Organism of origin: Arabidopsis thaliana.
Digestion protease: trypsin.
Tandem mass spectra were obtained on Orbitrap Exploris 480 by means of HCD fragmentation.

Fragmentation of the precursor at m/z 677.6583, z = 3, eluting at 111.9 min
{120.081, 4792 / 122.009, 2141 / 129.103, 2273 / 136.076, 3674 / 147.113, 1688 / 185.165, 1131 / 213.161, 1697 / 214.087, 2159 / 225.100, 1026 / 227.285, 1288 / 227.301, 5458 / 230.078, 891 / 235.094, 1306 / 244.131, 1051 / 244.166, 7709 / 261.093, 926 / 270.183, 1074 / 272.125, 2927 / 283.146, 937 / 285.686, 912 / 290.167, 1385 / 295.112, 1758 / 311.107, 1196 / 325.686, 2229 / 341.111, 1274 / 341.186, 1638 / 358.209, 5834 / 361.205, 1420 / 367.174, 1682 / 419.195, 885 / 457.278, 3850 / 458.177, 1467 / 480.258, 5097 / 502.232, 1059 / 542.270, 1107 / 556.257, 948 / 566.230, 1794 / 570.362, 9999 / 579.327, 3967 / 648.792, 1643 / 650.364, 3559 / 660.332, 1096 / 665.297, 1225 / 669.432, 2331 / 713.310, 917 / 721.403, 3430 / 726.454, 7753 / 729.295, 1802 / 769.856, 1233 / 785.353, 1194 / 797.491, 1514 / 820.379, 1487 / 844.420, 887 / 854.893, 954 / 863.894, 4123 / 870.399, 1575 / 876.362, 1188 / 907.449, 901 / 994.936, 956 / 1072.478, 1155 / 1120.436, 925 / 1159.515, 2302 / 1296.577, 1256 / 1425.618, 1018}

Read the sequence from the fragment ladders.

The 3+ precursor at m/z 677.6583 corresponds to a neutral mass of 2029.953 Da.

Reading from the C-terminal end, the y series starts at water plus a proton (19.018):
y1 147.113: +128.095 = K
y2 244.166: +97.053 = P
y3 358.209: +114.043 = N
y4 457.278: +99.069 = V
y5 570.362: +113.084 = L/I
y6 669.432: +99.070 = V
y7 726.454: +57.022 = G
y8 797.491: +71.037 = A
MH+ exceeds the last y ion by 1233.47, corresponding to an unresolved gap

From a start of one proton (1.007), the b ions read from the N-terminal end:
b? 272.125: +271.118 = tentatively D + R, order unknown
b? 419.195: +147.070 = F
b? 566.230: +147.035 = M(+15.99)
b? 729.295: +163.065 = Y
b? 876.362: +147.067 = F
b? 1120.436: +244.074 = tentatively D + E, or M(+15.99) + P, order unknown

b 1120.436 plus y 797.491 differs from the neutral mass plus two protons by 114.04 = N

The steps fix {271.118}FM[Oxidation]YF{244.074}NAGVLVNPK, where a mass stands for residues that they leave open. Read L as L or I.

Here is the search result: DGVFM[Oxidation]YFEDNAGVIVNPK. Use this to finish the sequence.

DGV weighs 271.117, for the gap of 271.118.
ED weighs 244.070, for the gap of 244.074.
Peptide mass: 2029.946 Da (calculated).

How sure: very high
Fragment matches: 120.081 [immonium F], 129.103 [y1-H2O], 136.076 [immonium Y], 147.113 [y1], 185.165 [VI-CO internal], 213.161 [VI internal], 230.078 [DN internal], 244.131 [a3], 244.166 [y2], 270.183 [GVI internal], 272.125 [b3], 285.686 [y5++], 295.112 [FM[Oxidation] internal], 311.107 [M[Oxidation]Y internal], 341.186 [y3-NH3], 358.209 [y3], 419.195 [b4], 457.278 [y4], 458.177 [FM[Oxidation]Y internal], 502.232 [b5-CH4SO], 566.230 [b5], 570.362 [y5], 665.297 [b6-CH4SO], 669.432 [y6], 726.454 [y7], 729.295 [b6], 797.491 [y8], 876.362 [b7], 1120.436 [b9]